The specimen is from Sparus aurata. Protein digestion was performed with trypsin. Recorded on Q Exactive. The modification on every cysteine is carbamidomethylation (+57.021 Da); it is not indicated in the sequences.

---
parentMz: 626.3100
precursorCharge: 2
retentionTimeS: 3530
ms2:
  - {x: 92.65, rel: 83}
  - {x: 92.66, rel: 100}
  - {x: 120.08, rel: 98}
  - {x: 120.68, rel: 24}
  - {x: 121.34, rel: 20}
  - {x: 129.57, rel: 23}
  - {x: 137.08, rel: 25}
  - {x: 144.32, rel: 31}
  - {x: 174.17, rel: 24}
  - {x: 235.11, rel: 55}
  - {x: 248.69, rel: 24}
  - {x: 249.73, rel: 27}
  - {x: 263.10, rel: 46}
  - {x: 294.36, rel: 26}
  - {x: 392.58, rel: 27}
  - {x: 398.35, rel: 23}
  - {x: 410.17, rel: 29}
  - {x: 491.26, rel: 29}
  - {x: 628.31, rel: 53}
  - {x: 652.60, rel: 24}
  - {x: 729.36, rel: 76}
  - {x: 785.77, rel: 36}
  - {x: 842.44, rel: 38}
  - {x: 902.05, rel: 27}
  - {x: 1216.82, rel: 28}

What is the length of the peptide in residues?
Its length is 11 residues.

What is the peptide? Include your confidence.
1. DFFLTHASSAR	99%

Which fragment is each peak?
immonium F (120.08) | a2+ (235.11) | b2+ (263.10) | b3+ (410.17) | y5+ (491.26) | y6+ (628.31) | y7+ (729.36) | y8+ (842.44)

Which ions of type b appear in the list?
b2 and b3.

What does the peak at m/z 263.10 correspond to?
m/z 263.10 is due to b2+, that is, the first 2 residues (DF), charge 1+.

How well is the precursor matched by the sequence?
That is an error of +0.8 ppm, since the calculated m/z is 626.3095.